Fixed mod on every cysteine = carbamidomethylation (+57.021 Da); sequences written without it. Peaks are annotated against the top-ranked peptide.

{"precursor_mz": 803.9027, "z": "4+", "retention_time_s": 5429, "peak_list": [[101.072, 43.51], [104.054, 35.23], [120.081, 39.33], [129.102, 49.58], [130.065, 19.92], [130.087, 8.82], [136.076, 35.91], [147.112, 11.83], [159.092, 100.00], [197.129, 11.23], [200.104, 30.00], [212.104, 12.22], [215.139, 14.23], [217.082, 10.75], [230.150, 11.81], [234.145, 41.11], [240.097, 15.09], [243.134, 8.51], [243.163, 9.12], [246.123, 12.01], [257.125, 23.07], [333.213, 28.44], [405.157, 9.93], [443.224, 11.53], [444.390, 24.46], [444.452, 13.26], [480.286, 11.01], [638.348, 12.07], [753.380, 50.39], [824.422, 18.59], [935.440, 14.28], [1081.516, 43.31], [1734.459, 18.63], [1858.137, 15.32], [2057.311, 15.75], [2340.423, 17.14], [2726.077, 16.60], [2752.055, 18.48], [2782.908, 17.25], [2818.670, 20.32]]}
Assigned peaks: y1 at 147.112, y2 at 234.145, y3 at 333.213, y4 at 480.286, y6 at 638.348, y7 at 753.380, y8 at 824.422, y10 at 1081.516, b2 at 230.150, y1-H2O at 129.102, y1-NH3 at 130.087, y9-NH3 at 935.440, b9-NH3++ at 443.224, int(IT-H2O) at 197.129, int(AQ) at 200.104, int(IT) at 215.139, int(TD) at 217.082, int(IE) at 243.134, int(SWM) at 405.157, immonium Q at 101.072, immonium M at 104.054, immonium F at 120.081, immonium W at 159.092
Proposed sequence: TKETAAQTAAAQITDISWMIEQADASFVSK
Estimated probability: 0.90
Formula: C139H222N36O49S; Theoretical neutral mass: 3211.5707 Da; Share of listed intensity explained: 67%; Bond coverage: 9 of 29

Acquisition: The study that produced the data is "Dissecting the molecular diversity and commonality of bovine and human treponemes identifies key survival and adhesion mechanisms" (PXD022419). Sample conditions: material: cell pellet. Enzyme used for proteolysis: trypsin. Acquisition was done on Q Exactive.